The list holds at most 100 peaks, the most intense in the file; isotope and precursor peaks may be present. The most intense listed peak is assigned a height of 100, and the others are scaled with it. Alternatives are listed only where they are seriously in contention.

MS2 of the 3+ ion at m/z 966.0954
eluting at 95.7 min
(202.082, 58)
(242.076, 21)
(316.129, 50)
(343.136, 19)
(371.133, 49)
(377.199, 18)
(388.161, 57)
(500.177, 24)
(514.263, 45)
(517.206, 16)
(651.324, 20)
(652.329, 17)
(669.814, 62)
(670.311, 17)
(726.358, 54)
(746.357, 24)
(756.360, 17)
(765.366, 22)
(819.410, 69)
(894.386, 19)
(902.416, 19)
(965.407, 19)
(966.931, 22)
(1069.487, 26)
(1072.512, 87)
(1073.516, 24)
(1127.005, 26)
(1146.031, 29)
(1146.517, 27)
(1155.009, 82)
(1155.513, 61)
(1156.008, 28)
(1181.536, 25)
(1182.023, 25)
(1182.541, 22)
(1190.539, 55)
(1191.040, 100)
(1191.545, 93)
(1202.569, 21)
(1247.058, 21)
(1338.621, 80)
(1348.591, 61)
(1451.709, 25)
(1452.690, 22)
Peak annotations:
m/z 1191.040: y21^2 iso1
m/z 1191.545: y21^2 iso2
m/z 1072.512: y9
m/z 1155.009: y20^2
m/z 1338.621: y11
m/z 819.410: y14^2
m/z 669.814: y11^2
m/z 1155.513: y20^2 iso1
m/z 202.082: b2
m/z 388.161: b3
m/z 1190.539: y21^2
m/z 726.358: y12^2
m/z 316.129: internal WE
m/z 371.133: b3-NH3
m/z 514.263: y4
m/z 1146.031: y20-H2O^2
m/z 1156.008: y20^2 iso2
m/z 1146.517: y20-NH3^2
m/z 1069.487: y18^2
m/z 1182.023: y21-NH3^2
m/z 1181.536: y21-H2O^2
m/z 1451.709: y12
m/z 1073.516: y9 iso1
m/z 500.177: b4-NH3
m/z 765.366: y6
m/z 651.324: y5
m/z 902.416: y7
m/z 377.199: y3
m/z 670.311: y11^2 iso1
m/z 652.329: y5 iso1
m/z 517.206: b4
Leading candidate: SNWEAGNTFTC(+47.98)SVLHEGLHNHHTEK 0.85; or something unlisted 0.15
Matched intensity: 81%
Bond coverage: 14 of 24
Precursor neutral mass: 2895.264 Da

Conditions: Sample species: Homo sapiens. Sample conditions: strain: HEK293T; material: cells (anti-FLAG immunoprecipitate); time: 48 h after transfection; extract: glycine eluate, trypsin digest. enzyme=trypsin. Fragmentation: HCD; instrument: Q Exactive.